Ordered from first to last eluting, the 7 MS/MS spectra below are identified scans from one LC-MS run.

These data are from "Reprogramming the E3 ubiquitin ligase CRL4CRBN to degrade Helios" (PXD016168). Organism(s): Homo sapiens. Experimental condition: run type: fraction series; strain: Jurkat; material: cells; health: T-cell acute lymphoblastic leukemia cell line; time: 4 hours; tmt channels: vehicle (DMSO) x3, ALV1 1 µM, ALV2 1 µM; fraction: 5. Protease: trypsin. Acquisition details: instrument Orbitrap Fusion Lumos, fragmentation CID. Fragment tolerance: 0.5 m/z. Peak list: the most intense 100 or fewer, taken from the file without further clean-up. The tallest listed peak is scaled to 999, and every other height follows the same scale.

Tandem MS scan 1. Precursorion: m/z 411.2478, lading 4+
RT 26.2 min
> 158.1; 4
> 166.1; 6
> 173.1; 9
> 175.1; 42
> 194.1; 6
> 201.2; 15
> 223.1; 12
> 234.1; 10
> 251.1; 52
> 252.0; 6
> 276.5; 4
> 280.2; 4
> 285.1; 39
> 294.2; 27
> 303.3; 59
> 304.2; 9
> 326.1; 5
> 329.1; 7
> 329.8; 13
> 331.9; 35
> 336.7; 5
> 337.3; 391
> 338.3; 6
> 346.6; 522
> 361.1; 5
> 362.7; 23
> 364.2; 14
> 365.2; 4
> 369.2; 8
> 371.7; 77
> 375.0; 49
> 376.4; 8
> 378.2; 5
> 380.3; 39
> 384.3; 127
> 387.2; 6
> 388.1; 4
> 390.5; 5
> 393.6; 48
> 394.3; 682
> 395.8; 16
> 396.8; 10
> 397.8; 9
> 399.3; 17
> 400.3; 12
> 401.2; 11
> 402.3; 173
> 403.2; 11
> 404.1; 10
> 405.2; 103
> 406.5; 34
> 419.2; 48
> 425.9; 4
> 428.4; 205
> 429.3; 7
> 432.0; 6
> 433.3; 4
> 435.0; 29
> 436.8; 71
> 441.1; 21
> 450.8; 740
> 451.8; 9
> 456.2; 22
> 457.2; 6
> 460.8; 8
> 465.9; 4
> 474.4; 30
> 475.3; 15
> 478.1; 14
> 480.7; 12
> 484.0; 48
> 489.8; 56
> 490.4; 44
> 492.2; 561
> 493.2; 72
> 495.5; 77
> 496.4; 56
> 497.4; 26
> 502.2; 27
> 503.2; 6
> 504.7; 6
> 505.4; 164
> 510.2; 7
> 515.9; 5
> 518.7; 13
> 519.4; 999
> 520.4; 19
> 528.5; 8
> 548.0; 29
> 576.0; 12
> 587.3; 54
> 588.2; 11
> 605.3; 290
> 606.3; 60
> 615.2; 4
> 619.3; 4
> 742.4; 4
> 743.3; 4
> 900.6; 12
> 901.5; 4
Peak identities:
y1	175.1
y5++	303.3
b5+++ or y9-H2O+++	346.6
y6++	371.7
b6+++	384.3
b3++	394.3
y3	405.2
y7++	428.4
b4++	450.8
y4	492.2
y4 13C	493.2
b5++	519.4
y5	605.3
y5 13C	606.3
Top candidate: [+229.1629]-K[+229.1629]AELHLSTER (prob. 0.99)

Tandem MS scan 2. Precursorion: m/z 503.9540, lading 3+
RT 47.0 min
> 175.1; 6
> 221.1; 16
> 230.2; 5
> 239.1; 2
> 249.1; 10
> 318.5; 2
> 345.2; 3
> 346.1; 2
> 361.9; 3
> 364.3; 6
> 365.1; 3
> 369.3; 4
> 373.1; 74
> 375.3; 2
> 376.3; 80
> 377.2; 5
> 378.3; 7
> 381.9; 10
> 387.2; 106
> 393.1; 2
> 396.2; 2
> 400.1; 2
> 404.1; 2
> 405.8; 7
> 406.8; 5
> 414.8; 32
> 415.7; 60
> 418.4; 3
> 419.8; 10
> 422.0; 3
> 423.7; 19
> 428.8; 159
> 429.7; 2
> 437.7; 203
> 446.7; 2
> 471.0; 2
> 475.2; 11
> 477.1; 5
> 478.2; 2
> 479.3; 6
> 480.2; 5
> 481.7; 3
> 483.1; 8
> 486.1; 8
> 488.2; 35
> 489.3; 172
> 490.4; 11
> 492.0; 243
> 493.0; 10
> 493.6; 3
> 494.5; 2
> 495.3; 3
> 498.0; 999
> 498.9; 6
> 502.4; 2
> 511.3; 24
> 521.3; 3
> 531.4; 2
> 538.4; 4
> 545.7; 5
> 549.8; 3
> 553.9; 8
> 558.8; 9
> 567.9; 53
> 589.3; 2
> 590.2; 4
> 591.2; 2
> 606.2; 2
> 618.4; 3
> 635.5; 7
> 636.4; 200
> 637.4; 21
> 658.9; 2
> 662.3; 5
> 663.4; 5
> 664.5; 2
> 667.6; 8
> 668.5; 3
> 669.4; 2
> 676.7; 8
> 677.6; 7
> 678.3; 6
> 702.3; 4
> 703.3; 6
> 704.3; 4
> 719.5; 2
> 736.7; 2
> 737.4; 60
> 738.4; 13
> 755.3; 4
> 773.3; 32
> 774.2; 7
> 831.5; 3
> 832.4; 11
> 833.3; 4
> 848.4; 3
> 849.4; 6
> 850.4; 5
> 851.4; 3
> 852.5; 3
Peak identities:
y1	376.3
y1 13C	377.2
b4++	387.2
b5-H2O++ or y5-H2O++	428.8
b5++ or y5++	437.7
y2	489.3
y2 13C	490.4
prec-H2O+++	498.0
b6++	511.3
b7++	567.9
y3	636.4
y3 13C	637.4
y4	737.4
y4 13C	738.4
b4	773.3
b4 13C	774.2
Top candidate: [+229.1629]-YQDHTFLK[+229.1629] (prob. 0.99)

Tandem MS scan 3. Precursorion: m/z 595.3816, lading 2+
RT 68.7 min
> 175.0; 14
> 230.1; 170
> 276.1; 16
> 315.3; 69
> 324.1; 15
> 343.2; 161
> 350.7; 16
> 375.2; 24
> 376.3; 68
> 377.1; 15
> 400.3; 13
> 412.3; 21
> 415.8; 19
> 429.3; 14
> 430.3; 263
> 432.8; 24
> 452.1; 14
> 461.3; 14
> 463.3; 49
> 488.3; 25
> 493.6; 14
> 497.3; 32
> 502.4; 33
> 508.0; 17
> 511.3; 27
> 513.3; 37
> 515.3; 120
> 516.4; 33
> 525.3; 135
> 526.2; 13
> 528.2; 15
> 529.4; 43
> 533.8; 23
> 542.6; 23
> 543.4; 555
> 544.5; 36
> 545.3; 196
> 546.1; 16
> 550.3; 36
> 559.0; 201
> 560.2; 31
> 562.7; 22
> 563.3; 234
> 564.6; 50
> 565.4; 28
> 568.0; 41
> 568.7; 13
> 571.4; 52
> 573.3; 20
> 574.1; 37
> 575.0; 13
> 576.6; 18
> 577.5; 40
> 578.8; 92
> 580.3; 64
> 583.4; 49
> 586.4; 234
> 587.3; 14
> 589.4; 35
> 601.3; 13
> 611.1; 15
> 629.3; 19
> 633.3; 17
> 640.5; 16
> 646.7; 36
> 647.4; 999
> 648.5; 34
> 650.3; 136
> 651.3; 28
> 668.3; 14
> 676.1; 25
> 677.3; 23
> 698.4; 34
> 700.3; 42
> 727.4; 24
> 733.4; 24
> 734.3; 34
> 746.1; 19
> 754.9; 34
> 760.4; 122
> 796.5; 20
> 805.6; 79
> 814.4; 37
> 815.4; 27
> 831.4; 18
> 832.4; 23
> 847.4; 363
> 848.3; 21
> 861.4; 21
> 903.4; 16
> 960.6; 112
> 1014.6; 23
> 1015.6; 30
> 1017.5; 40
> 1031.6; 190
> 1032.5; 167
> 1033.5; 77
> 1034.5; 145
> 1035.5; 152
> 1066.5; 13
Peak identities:
a1	315.3
b1	343.2
y1	376.3
y1 13C	377.1
b2-H2O	412.3
b2	430.3
y2	463.3
a3	515.3
b3-H2O	525.3
b3-H2O 13C	526.2
b3	543.4
b3 13C	544.5
y3	550.3
prec-H2O++	586.4
y4	647.4
y4 13C	648.5
b5	727.4
y5	760.4
b6-H2O	796.5
b6	814.4
y6	847.4
y6 13C	848.3
Top candidate: [+229.1629]-LSLPSSK[+229.1629] (prob. 0.98)

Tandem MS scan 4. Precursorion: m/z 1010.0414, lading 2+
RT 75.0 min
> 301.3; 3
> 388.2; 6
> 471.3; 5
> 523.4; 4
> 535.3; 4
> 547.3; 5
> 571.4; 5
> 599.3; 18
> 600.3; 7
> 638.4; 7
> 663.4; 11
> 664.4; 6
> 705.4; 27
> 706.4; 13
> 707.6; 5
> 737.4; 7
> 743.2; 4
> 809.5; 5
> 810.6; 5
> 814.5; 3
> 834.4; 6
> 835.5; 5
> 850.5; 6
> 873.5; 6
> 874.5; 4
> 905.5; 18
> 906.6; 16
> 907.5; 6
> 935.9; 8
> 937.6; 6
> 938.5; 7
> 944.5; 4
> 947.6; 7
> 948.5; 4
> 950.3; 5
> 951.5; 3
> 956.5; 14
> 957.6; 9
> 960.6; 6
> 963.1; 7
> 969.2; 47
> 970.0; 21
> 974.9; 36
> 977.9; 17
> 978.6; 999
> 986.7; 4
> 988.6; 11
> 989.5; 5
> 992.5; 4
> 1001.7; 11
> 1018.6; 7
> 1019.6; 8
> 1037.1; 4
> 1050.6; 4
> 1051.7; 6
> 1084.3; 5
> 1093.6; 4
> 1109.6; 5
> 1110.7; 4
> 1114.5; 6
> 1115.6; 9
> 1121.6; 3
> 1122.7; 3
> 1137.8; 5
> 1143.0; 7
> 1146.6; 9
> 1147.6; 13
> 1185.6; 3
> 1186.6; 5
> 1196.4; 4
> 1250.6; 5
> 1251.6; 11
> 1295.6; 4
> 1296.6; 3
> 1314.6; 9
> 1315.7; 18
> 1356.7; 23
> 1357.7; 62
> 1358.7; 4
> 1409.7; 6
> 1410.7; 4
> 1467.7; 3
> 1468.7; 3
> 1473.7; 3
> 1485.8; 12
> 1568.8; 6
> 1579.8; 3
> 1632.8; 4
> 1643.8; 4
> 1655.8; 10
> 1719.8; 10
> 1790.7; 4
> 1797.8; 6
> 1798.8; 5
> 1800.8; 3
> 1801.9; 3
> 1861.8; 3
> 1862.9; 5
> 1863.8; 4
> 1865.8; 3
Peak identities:
y7	705.4
y7 13C	706.4
y13	1356.7
Top candidate: [+229.1629]-ASM[+15.9949]QPIQIAEGTGITTR (prob. 0.90)

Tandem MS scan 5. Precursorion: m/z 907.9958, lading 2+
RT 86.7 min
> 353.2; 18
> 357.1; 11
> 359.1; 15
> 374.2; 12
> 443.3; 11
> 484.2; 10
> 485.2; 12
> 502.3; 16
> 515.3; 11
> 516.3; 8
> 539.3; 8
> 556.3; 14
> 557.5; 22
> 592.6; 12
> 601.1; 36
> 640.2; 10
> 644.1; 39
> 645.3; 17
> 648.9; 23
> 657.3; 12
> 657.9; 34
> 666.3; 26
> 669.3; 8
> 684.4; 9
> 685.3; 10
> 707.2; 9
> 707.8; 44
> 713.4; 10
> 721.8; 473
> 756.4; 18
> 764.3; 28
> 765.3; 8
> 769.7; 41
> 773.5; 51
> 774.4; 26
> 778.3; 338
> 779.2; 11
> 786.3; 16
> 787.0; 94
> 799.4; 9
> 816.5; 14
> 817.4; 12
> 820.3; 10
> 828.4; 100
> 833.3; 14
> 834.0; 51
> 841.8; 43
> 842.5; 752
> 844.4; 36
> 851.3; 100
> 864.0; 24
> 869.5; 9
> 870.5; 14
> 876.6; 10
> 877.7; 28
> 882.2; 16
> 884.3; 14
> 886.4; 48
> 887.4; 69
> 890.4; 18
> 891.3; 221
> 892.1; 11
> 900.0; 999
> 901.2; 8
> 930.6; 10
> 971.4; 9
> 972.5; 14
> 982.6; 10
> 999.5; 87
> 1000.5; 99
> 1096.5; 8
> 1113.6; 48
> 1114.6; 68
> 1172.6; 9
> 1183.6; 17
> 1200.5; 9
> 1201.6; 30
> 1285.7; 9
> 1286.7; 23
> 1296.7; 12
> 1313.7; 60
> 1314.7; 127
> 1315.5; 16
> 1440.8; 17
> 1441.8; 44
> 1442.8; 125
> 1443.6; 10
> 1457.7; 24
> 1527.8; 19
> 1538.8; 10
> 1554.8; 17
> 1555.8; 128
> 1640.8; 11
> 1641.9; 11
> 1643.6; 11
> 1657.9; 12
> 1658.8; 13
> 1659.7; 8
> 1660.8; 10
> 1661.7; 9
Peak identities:
b7++	557.5
b10++	721.8
b4	773.5
b4 13C	774.4
b11++	778.3
b5	886.4
b6	999.5
b7	1113.6
b9	1313.7
b10	1441.8
Top candidate: [+229.1629]-EREEIINSLQLQN (prob. 0.99)

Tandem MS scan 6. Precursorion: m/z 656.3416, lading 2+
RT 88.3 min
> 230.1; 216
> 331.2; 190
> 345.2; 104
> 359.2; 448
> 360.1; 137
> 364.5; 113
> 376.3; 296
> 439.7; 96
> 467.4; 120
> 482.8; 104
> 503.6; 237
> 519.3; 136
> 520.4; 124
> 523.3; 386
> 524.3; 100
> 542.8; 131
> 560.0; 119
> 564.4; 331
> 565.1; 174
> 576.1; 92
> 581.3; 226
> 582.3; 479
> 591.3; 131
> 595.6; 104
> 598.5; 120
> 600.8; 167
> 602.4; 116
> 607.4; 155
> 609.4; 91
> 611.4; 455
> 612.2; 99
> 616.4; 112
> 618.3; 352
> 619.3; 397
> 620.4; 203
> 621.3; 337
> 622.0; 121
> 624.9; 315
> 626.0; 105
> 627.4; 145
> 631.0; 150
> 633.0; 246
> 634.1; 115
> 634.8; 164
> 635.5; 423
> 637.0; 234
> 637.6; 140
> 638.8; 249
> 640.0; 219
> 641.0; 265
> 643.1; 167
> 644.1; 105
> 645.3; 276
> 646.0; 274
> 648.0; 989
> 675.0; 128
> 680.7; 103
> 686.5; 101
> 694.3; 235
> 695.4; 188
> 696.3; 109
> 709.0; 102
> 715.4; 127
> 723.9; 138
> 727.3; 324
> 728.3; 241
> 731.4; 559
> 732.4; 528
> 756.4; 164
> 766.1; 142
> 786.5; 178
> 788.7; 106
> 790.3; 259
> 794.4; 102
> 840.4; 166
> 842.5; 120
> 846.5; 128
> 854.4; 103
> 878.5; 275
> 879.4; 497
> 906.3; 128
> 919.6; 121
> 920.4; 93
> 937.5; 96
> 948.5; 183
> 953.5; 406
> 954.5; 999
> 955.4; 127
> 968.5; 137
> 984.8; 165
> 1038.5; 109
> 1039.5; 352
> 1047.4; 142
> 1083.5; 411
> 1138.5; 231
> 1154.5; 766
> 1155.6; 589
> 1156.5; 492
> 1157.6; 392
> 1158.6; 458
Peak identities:
a1	331.2
b1	359.2
b1 13C	360.1
b2	519.3
y4	581.3
b3	618.3
y5	694.3
b4	731.4
b5	878.5
y7	953.5
b6	1038.5
Top candidate: [+229.1629]-EC[+57.0215]VIFC[+57.0215]VR (prob. 0.90)

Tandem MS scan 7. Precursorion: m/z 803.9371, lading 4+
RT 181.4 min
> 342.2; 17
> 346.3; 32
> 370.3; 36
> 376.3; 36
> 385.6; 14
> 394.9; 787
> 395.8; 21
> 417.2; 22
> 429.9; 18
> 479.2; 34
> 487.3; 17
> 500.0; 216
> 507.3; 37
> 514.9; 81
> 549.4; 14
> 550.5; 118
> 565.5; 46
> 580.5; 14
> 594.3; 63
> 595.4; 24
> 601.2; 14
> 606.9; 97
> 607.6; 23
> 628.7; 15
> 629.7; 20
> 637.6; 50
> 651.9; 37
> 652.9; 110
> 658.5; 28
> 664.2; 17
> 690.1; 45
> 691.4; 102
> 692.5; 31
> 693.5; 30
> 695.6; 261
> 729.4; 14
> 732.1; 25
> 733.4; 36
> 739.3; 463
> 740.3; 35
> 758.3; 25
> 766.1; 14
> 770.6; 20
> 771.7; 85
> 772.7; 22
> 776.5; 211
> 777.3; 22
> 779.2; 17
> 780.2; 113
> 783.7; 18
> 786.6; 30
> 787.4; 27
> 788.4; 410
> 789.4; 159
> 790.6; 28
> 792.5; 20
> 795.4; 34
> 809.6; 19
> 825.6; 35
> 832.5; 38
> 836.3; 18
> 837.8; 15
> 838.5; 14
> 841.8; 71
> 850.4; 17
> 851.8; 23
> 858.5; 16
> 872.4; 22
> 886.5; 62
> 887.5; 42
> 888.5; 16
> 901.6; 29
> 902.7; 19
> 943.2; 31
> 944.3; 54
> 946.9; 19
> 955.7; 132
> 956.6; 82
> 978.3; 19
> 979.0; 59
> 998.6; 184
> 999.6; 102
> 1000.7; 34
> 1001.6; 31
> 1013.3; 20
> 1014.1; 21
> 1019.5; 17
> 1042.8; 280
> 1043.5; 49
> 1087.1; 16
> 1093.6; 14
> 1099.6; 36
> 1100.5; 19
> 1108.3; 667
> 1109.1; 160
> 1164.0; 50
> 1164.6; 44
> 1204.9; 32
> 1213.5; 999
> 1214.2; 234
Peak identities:
y1	376.3
y5++	394.9
y7++	500.0
y2	507.3
b7++	514.9
b8++	550.5
y3	594.3
y3 13C	595.4
b9++	606.9
y4	691.4
y4 13C	692.5
y5	788.4
y5 13C	789.4
y6	901.6
y6 13C	902.7
b15++	943.2
y7	998.6
y7 13C	999.6
b17++	1042.8
b8	1099.6
b8 13C	1100.5
b18++	1108.3
b20++	1213.5
Top candidate: [+229.1629]-EQELEVAAINPNHPLAQMPLPPSMK[+229.1629] (prob. 0.99)